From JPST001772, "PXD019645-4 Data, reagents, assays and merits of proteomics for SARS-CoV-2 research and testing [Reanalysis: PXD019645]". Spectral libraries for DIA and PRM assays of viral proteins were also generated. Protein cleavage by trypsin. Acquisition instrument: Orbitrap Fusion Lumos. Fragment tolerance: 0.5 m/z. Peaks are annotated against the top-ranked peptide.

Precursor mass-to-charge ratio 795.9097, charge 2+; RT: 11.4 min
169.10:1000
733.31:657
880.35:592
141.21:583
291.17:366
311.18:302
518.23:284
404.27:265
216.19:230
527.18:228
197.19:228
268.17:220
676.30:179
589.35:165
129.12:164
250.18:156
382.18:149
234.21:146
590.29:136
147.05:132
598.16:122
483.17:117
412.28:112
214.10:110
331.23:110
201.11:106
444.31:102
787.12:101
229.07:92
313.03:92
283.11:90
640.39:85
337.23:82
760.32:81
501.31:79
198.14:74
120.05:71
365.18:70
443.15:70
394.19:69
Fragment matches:
147.05	y1
234.21	y2
291.17	y3
404.27	y4
518.23	y5
589.35	y6
676.30	y7
733.31	y8
880.35	y9
760.32	y15^2
169.10	b2
268.17	b3
382.18	b4
483.17	b5
598.16	b6
129.12	y1-H2O
216.19	y2-H2O
501.31	y5-NH3
250.18	b3-H2O
365.18	b4-NH3
141.21	a2
787.12	parent-H2O^2
120.05	Imm-F
Peptide: APVNTDLFGSANLGSK
Match probability: 99%
Lower-ranked matches: none in contention
Mods: none
Molecular formula: C69H111N19O24
Calculated monoisotopic mass: 1589.8049 Da
Matched intensity: 74%
Bonds covered: 15 of 15